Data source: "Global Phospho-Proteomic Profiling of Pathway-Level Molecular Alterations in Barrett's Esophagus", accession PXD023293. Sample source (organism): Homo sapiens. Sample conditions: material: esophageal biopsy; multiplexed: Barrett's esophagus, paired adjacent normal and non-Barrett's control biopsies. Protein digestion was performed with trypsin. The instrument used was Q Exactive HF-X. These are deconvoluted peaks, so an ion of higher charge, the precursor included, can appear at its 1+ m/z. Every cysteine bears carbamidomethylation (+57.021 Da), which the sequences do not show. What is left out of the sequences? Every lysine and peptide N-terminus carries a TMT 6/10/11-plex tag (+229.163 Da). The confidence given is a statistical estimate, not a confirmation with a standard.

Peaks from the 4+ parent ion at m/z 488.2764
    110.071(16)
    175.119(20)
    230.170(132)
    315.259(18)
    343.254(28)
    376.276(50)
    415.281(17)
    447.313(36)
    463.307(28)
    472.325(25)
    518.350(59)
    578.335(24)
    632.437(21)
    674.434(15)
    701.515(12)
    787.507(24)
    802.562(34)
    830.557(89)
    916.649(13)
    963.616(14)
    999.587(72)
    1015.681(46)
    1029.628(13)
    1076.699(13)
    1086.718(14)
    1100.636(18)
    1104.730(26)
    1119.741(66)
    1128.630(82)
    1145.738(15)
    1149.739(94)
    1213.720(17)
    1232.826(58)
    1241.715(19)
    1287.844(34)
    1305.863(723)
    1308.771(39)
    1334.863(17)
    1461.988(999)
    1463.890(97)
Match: EAKPEDLMDSK
Est. probability: 65%
Alternative assignments: EAKPDELMDSK 25%
Different peptides fit this precursor.
Peaks accounted for under the best match:
376.276  y(1)
463.307  y(2)
578.335  y(3)
787.507  b(3)
1128.630  b(6)
1241.715  b(7)
1100.636  a(6)
1213.720  a(7)
230.170  cleaved tag